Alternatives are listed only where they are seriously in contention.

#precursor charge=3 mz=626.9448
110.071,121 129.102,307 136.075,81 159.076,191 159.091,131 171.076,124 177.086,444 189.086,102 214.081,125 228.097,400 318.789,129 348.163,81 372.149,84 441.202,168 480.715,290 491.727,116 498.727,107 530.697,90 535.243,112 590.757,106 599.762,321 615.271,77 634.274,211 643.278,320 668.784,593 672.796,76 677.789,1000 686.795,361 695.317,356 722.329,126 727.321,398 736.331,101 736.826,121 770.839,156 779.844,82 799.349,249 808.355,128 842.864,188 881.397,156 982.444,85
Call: ERGSAGHWTSESSVSGSTG - very high, 99%
PTMs: none
Calculated monoisotopic mass: 1877.8140 Da
Share of listed intensity explained: 70%
Organism: Homo sapiens
Order taken from the database: E1-H7, T18-G19
Labelled peaks: 110.071: H immonium, 159.076: y2-H2O, 159.091: W immonium, 171.076: int. TS-H2O, 177.086: y2, 189.086: int. TS, 348.163: b7²⁺, 441.202: b8²⁺, 491.727: b9²⁺, 535.243: b10²⁺, 590.757: b11-H2O²⁺, 599.762: b11²⁺, 634.274: b12-H2O²⁺, 643.278: b12²⁺, 677.789: b13-H2O²⁺, 686.795: b13²⁺, 695.317: b7, 727.321: b14-H2O²⁺, 736.331: b14²⁺, 736.826: b14²⁺ 13C, 770.839: b15-H2O²⁺, 779.844: b15²⁺, 799.349: b16-H2O²⁺, 808.355: b16²⁺, 842.864: b17-H2O²⁺, 881.397: b8, 982.444: b9

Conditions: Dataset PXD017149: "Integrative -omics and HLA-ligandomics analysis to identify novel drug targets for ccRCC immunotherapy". Species: Homo sapiens. Sample details: material: tumor tissue; clinical group: clear cell renal cell carcinoma; extract: HLA class II peptides (Tü39 and L243 immunoprecipitation). Sample preparation did not include digestion with a protease. Instrument: LTQ Orbitrap, HCD.